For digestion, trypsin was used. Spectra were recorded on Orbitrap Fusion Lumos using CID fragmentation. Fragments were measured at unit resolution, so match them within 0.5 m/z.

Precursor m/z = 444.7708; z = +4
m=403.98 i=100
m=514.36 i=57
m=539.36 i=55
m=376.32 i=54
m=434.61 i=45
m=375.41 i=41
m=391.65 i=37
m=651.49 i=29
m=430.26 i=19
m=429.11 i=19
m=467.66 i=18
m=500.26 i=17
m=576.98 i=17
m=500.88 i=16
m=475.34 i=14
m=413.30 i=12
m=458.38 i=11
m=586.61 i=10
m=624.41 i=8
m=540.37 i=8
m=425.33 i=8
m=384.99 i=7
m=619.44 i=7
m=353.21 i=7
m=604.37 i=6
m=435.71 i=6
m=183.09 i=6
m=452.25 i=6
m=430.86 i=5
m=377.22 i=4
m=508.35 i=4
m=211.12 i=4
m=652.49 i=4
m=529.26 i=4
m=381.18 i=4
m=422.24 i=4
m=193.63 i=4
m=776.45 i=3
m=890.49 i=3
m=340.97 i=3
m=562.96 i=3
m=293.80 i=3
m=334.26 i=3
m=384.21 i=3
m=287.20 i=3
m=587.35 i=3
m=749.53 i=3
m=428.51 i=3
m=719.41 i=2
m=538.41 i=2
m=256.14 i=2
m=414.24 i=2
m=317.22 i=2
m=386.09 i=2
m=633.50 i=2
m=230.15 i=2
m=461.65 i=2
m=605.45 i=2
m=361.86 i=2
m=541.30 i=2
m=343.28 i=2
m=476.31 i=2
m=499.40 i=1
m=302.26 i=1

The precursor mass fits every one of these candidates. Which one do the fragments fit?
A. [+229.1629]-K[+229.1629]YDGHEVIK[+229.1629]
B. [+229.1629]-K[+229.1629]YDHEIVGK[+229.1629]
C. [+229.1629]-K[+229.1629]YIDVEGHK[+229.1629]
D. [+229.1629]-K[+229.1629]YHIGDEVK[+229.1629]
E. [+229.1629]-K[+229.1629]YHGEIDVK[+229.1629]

D, sequence [+229.1629]-K[+229.1629]YHIGDEVK[+229.1629]. Matching b and y ions: 8 for A, 6 for B, 7 for C, 19 for D and 9 for E.

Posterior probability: 0.95
Fragment matches:
y1 376.32
y1 iso1 377.22
b6^3 391.65
b7^3 434.61
y2-NH3 458.38
b8^3 467.66
y2 475.34
y2 iso1 476.31
b4^2 500.88
y3 604.37
y3 iso1 605.45
b7^2 651.49
y4 719.41
y5 776.45